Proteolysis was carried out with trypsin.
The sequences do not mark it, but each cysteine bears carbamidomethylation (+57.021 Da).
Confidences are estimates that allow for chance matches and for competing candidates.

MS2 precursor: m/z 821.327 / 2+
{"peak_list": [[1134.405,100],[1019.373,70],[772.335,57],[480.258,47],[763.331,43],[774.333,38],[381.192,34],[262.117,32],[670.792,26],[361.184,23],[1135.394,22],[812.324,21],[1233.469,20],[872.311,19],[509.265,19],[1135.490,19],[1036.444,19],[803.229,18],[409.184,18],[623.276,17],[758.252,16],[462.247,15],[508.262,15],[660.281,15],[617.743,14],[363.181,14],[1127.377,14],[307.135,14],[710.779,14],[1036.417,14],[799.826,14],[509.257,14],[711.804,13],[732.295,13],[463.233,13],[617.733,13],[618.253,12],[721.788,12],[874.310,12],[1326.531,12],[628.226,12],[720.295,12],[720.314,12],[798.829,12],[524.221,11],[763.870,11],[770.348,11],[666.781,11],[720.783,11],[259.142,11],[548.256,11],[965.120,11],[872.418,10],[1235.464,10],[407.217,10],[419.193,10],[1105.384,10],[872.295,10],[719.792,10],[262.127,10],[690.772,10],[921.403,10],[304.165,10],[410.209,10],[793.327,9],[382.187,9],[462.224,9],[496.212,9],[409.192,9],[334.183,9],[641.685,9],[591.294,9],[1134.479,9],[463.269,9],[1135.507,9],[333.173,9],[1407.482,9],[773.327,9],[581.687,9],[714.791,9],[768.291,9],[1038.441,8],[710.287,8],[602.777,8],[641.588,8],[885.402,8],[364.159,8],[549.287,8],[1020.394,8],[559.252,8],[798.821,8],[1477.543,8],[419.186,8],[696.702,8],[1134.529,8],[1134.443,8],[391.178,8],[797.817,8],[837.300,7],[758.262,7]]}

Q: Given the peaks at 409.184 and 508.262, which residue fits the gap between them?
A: That is a gap of 99.078, so it matches valine (V) (residue mass 99.068).

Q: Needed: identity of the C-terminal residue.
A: Lysine (K)

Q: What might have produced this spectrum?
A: GFGFVDFNS(ph)EEDAK 99%

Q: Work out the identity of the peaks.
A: 262.12 = b3, 304.17 = internal GFV, 333.17 = y3, 381.19 = a4, 391.18 = b4-H2O, 409.18 = b4, 419.19 = internal GFVD, 462.22 = y4, 480.26 = a5, 508.26 = b5, 623.28 = b6, 660.28 = y6-H3PO4, 690.77 = y11(2+), 710.29 = y12-H2O(2+), 710.78 = y12-NH3(2+), 758.26 = y6, 770.35 = b7, 772.34 = precursor-H3PO4(2+), 774.33 = y7-H3PO4, 812.32 = precursor-H2O(2+), 872.31 = y7, 921.40 = y8-H3PO4, 1019.37 = y8, 1036.42 = y9-H3PO4, 1134.41 = y9, 1135.49 = y10-H3PO4, 1233.47 = y10, 1326.53 = b12-H3PO4, 1407.48 = b12-NH3, 1477.54 = b13-H2O

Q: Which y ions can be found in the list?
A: y3, y4, y6, y7, y8, y9, y10 and y11.

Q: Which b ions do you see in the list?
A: b3, b4, b5, b6 and b7.

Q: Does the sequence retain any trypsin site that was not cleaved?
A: Zero missed sites.

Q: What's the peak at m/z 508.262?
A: mz=508.262; ion=b5; description=the first 5 residues (GFGFV), charge 1+